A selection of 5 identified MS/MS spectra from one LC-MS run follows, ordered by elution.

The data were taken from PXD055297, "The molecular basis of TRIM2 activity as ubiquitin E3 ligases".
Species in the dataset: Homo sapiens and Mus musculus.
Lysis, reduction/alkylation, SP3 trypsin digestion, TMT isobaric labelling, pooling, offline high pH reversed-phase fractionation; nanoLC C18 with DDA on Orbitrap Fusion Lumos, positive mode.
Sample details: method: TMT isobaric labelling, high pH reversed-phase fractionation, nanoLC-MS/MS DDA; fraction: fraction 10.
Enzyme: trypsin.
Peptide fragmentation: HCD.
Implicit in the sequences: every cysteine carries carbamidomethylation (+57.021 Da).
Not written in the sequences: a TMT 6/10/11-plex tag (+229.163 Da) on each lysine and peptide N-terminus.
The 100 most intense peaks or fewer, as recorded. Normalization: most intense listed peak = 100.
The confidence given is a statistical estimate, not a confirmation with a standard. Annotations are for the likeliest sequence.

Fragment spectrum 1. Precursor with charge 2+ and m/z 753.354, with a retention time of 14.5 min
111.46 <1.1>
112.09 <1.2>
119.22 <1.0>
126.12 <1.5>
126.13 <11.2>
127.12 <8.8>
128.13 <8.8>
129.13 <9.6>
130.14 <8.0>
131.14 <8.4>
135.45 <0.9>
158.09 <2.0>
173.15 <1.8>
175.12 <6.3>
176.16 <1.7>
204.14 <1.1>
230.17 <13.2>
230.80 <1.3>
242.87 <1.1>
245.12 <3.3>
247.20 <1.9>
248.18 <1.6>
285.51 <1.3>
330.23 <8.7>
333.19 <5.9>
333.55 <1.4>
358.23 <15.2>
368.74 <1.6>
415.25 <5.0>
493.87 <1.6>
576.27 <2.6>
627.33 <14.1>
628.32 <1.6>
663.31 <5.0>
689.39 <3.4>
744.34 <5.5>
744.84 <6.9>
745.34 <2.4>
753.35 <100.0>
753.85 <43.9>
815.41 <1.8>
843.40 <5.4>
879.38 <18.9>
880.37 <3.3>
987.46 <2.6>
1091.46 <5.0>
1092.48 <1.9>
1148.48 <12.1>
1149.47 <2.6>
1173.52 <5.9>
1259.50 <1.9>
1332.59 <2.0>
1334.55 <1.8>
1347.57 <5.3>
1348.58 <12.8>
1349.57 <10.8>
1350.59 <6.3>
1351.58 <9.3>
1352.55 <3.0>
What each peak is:
  175.12 y1
  333.19 y3
  576.27 y6
  663.31 y7
  879.38 y9
  1091.46 y11
  1148.48 y12
  358.23 b1
  415.25 b2
  627.33 b4
  843.40 b6
  987.46 b8
  1173.52 b10
  158.09 y1-NH3
  245.12 y2-NH3
  330.23 a1
  815.41 a6
  744.34 precursor-H2O++
  744.84 precursor-NH3++
  753.35 precursor++
  112.09 Imm-R-NH3
  230.17 whole tag
  126.12 tag reporter
  126.13 tag reporter
  127.12 tag reporter
  128.13 tag reporter
  129.13 tag reporter
  130.14 tag reporter
  131.14 tag reporter
  753.85 precursor++ M+1
  880.37 y9 M+1
Putative peptide: QGPDSESGGEASR (confidence 0.99)
Share of listed intensity explained: 81% | Neutral mass: 1504.693 Da | Stretches of unproven order: P3-D4, S5-E6, G9-E10, A11-S12

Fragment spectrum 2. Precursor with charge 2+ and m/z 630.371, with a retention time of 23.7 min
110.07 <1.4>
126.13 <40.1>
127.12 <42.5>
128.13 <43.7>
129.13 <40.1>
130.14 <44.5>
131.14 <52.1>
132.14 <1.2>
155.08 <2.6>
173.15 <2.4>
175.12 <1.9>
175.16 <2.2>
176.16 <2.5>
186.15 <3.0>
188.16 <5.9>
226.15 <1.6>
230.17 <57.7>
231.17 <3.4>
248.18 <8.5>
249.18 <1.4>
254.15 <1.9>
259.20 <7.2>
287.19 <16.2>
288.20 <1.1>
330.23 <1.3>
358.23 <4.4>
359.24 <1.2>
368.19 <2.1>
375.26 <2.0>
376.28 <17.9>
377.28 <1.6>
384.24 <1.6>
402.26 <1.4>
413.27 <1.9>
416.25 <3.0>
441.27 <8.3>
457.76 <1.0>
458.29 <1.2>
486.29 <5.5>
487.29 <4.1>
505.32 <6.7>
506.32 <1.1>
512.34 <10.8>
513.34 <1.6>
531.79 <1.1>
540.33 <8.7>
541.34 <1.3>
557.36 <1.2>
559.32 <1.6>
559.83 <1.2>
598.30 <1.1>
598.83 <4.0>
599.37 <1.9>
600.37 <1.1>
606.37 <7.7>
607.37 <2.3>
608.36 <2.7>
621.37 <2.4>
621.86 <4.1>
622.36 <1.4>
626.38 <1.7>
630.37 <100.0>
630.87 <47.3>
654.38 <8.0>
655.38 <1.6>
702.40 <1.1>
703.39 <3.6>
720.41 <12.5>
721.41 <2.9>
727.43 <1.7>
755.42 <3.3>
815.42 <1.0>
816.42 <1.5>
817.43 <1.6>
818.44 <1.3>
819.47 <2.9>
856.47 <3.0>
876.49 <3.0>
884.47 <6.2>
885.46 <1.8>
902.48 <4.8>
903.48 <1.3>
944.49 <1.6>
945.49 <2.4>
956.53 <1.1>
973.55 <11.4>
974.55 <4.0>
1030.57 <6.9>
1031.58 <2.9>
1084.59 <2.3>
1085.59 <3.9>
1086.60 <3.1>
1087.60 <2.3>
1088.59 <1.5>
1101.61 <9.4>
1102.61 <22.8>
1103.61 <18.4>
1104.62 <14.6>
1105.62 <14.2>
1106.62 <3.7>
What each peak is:
  376.28 y1
  505.32 y2
  606.37 y3
  720.41 y4
  876.49 y6
  973.55 y7
  287.19 b1
  384.24 b2
  441.27 b3
  540.33 b4
  654.38 b5
  755.42 b6
  884.47 b7
  702.40 y4-H2O
  703.39 y4-NH3
  956.53 y7-NH3
  259.20 a1
  413.27 a3
  512.34 a4
  626.38 a5
  727.43 a6
  856.47 a7
  621.37 precursor-H2O++
  621.86 precursor-NH3++
  630.37 precursor++
  254.15 PGV internal
  368.19 PGVN internal
  230.17 whole tag
  126.13 tag reporter
  127.12 tag reporter
  128.13 tag reporter
  129.13 tag reporter
  130.14 tag reporter
  131.14 tag reporter
  132.14 tag reporter M+1
  231.17 whole tag M+1
  288.20 b1 M+1
  377.28 y1 M+1
  506.32 y2 M+1
  513.34 a4 M+1
  541.34 b4 M+1
  607.37 y3 M+1
  622.36 precursor-NH3++ M+1
  630.87 precursor++ M+1
  655.38 b5 M+1
  721.41 y4 M+1
  974.55 y7 M+1
Putative peptide: GPGVNTEK (confidence 0.99)
Share of listed intensity explained: 76% | Neutral mass: 1258.727 Da | Stretches of unproven order: none

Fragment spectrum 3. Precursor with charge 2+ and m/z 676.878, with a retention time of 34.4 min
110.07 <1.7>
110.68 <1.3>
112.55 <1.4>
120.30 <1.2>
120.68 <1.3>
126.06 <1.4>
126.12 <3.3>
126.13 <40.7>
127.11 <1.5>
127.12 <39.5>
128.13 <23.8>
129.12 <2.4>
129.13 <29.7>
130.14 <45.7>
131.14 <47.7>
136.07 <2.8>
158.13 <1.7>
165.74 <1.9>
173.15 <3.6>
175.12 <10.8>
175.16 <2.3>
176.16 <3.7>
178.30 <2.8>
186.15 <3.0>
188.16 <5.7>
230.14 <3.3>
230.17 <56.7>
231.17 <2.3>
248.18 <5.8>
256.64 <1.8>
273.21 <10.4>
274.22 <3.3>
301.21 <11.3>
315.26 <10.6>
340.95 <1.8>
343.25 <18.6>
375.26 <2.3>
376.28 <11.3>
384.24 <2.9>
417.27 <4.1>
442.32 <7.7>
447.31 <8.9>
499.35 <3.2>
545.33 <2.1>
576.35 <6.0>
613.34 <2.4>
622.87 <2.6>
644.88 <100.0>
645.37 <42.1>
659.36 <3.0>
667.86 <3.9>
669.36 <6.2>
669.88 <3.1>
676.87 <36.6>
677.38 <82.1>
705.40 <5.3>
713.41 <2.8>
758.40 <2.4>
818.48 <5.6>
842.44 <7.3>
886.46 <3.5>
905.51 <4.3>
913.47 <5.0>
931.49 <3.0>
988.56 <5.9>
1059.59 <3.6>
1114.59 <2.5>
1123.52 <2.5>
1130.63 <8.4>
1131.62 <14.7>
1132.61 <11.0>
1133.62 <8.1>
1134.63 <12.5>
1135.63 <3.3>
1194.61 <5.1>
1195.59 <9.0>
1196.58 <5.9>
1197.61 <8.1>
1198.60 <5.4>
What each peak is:
  376.28 y1
  447.31 y2
  576.35 y3
  705.40 y4
  818.48 y5
  905.51 y6
  301.21 b1
  384.24 b2-CH4SO
  713.41 b5-CH4SO
  842.44 b6-CH4SO
  273.21 a1
  644.88 precursor-CH4SO++
  230.17 whole tag
  126.12 tag reporter
  126.13 tag reporter
  127.12 tag reporter
  128.13 tag reporter
  129.13 tag reporter
  130.14 tag reporter
  131.14 tag reporter
  231.17 whole tag M+1
Putative peptide: AM(+15.99)SLEEAK (confidence 0.90)
Share of listed intensity explained: 53% | Neutral mass: 1351.741 Da | Stretches of unproven order: none

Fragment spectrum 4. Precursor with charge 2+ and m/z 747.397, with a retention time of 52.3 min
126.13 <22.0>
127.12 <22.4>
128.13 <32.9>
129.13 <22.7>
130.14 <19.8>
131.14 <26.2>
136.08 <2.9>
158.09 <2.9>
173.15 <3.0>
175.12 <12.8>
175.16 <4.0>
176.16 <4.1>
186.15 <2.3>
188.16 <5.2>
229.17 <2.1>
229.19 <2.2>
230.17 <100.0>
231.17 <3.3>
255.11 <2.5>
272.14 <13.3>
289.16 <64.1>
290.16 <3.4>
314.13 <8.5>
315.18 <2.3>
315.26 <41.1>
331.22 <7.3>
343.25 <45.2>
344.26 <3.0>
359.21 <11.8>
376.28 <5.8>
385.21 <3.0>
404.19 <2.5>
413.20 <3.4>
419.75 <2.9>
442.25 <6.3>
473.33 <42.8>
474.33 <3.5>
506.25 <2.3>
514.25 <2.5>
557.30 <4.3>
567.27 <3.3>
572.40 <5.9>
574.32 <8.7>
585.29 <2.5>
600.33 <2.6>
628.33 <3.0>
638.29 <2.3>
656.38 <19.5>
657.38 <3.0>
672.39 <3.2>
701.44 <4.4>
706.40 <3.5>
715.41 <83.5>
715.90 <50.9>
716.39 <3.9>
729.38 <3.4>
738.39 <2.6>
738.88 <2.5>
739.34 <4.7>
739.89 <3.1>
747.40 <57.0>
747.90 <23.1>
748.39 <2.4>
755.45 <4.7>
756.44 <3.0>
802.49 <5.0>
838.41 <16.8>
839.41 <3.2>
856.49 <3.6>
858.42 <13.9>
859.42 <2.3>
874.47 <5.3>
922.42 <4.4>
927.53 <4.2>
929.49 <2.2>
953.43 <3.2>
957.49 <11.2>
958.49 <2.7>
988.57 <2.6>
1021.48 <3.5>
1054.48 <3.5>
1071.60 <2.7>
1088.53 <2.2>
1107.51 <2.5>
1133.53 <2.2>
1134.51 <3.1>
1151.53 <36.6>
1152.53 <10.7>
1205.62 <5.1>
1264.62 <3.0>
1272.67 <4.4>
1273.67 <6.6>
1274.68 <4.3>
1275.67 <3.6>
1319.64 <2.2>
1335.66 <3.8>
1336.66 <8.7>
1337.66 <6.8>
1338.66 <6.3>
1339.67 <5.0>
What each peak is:
  175.12 y1
  289.16 y2
  404.19 y3
  638.29 y5
  739.34 y6
  838.41 y7
  953.43 y8
  1054.48 y9
  1151.53 y10
  343.25 b1
  656.38 b4
  755.45 b5
  856.49 b6
  927.53 b7
  1205.62 b9
  158.09 y1-NH3
  272.14 y2-NH3
  1133.53 y10-H2O
  1134.51 y10-NH3
  567.27 y10-H2O++
  315.26 a1
  738.39 precursor-H2O++
  738.88 precursor-NH3++
  314.13 PTD internal
  413.20 PTDV internal
  514.25 PTDVT internal
  585.29 PTDVTA internal
  136.08 Imm-Y
  230.17 whole tag
  126.13 tag reporter
  127.12 tag reporter
  128.13 tag reporter
  129.13 tag reporter
  130.14 tag reporter
  131.14 tag reporter
  231.17 whole tag M+1
  290.16 y2 M+1
  344.26 b1 M+1
  657.38 b4 M+1
  839.41 y7 M+1
  1152.53 y10 M+1
Putative peptide: LPTDVTAYDNR (confidence 0.90)
Share of listed intensity explained: 54% | Neutral mass: 1492.779 Da | Stretches of unproven order: none
Probable second peptide in the scan: EM(+15.99)WTEVPK, 2+, precursor 747.40. Ions: y1 376.28, y2 473.33, b2 506.25, y3 572.40, y4 701.44, y5 802.49, b5 922.42, y6 988.57, b6 1021.48

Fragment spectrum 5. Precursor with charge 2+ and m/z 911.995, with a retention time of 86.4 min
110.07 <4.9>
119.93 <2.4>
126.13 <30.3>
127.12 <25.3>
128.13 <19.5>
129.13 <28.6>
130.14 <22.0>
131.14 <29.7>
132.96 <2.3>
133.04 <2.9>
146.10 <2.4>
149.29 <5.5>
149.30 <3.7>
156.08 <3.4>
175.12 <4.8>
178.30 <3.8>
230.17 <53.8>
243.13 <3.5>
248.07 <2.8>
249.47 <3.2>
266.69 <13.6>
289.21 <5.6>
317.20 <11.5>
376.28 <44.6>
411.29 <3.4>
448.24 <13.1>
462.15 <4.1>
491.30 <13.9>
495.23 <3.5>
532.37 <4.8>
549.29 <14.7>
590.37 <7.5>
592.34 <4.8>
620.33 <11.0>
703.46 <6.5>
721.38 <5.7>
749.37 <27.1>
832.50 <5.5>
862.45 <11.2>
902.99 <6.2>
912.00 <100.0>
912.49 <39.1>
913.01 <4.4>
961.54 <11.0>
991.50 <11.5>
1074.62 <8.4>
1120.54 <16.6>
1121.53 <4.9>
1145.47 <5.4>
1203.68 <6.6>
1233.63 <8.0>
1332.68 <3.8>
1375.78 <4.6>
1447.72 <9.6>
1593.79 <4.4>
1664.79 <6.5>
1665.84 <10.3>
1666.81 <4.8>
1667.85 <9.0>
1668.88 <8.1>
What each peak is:
  376.28 y1
  491.30 y2
  590.37 y3
  703.46 y4
  832.50 y5
  961.54 y6
  1074.62 y7
  1203.68 y8
  317.20 b1
  448.24 b2
  549.29 b3
  620.33 b4
  749.37 b5
  862.45 b6
  991.50 b7
  1120.54 b8
  1233.63 b9
  1332.68 b10
  1447.72 b11
  289.21 a1
  592.34 a4
  721.38 a5
  902.99 precursor-H2O++
  912.00 precursor++
  243.13 EL internal
  230.17 whole tag
  126.13 tag reporter
  127.12 tag reporter
  128.13 tag reporter
  129.13 tag reporter
  130.14 tag reporter
  131.14 tag reporter
  912.49 precursor++ M+1
Putative peptide: SMTAELEELVDK (confidence 0.99)
Share of listed intensity explained: 82% | Neutral mass: 1821.975 Da | Stretches of unproven order: none